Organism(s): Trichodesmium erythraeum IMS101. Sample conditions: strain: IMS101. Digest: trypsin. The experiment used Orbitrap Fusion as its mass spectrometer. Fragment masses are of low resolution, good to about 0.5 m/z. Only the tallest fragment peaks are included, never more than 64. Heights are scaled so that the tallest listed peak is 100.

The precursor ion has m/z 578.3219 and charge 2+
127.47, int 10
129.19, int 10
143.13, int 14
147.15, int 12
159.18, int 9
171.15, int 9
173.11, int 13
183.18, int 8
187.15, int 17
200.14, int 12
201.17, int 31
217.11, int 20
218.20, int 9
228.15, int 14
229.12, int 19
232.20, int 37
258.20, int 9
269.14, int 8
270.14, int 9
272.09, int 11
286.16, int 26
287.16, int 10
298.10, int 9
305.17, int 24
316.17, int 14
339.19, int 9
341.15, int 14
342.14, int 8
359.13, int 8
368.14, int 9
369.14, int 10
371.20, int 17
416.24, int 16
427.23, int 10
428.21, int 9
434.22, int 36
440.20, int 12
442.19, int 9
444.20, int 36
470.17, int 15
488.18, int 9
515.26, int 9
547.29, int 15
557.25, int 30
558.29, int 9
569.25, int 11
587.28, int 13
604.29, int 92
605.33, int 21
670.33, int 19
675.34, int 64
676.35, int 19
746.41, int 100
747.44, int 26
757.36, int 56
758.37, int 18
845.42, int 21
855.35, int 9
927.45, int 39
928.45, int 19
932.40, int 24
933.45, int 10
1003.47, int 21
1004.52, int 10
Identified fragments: a2 (201.17), b2 (229.12), y2 (232.20), a3 (258.20), b3 (286.16), a4 (371.20), y4 (444.20), y5 (557.25), y5+i (558.29), precursor-18^2 (569.25), y6 (670.33), y7 (757.36), y7+i (758.37), y9 (927.45), y9+i (928.45)
Candidate: VEGLSLLPDGR
How sure: confident
Modified residues: none
Share of listed intensity explained: 30%
Bonds covered: 7 of 10
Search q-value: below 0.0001
Organism: Trichodesmium erythraeum
Measured neutral mass: 1154.629 Da